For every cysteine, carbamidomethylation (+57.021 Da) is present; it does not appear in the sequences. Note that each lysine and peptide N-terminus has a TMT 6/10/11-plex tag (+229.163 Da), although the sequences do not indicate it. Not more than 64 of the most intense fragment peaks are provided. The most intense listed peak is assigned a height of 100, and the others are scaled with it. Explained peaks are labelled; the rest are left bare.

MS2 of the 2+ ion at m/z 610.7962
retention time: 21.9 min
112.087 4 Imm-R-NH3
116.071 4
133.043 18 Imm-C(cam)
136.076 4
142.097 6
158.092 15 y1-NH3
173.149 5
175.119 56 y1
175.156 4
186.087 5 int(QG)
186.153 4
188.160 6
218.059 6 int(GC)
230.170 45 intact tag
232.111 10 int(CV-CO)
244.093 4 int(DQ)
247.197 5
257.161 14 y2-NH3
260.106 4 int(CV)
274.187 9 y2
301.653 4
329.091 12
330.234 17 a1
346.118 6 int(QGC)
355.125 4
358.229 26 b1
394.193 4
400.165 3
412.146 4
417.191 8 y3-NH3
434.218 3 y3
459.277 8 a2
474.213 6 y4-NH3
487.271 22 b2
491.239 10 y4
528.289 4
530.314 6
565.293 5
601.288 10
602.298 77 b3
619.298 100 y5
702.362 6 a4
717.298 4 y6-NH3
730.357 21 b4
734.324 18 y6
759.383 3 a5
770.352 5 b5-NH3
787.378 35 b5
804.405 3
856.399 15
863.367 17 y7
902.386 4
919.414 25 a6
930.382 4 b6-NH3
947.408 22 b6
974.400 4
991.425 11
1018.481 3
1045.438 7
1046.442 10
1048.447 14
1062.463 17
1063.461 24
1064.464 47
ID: QEDQGCVR
Match probability: 0.99
Alternatives: n/a
Modifications: only the fixed ones
Elemental formula: C45[13C]4H82N15[15N]O18S
Backbone bonds with an ion: 7 of 7
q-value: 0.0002
From protein: Kinesin-like protein KIF20A (KIF20A, O95235)
Location: 82-89
Species: Homo sapiens
Neutral mass: 1219.578 Da
Order not shown by the fragments: none

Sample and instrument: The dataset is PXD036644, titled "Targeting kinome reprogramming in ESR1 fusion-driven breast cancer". Organisms in this study: Homo sapiens and Mus musculus. Sample details: material: patient-derived xenograft tumor; clinical group: ER-positive breast cancer; fraction: 04. The sample was digested using trypsin. MS2 spectra: HCD, acquired on LTQ Orbitrap.